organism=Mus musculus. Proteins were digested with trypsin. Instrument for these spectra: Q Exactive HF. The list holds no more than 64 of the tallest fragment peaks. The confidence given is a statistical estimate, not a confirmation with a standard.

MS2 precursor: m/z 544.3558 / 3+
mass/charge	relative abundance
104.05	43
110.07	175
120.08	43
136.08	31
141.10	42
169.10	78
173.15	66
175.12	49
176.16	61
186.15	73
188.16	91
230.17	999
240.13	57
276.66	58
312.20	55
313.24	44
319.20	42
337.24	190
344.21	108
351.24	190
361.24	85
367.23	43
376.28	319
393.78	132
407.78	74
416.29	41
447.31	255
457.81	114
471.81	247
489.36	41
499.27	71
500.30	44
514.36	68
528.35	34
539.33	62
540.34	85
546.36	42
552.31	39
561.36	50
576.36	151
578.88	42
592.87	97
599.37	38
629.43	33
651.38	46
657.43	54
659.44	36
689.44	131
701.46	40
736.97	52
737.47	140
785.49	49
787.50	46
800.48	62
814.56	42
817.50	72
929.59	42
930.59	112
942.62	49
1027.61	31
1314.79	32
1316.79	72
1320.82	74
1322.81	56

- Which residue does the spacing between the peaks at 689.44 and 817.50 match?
  Gap of 128.06 observed, consistent with residue mass 128.06 for glutamine (Q).

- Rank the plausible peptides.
  [TMT6plex]-NK[TMT6plex]IQLEAK[TMT6plex] (confidence 99%)

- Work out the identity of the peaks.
  intact tag: 230.17
b1: 344.21
b2++: 351.24
y1: 376.28
b3++: 407.78
y2: 447.31
b4++: 471.81
b5++: 528.35
y3: 576.36
b6++: 592.87
y4: 689.44
y5-NH3: 800.48
b3: 814.56
y5: 817.50
y6: 930.59
b4: 942.62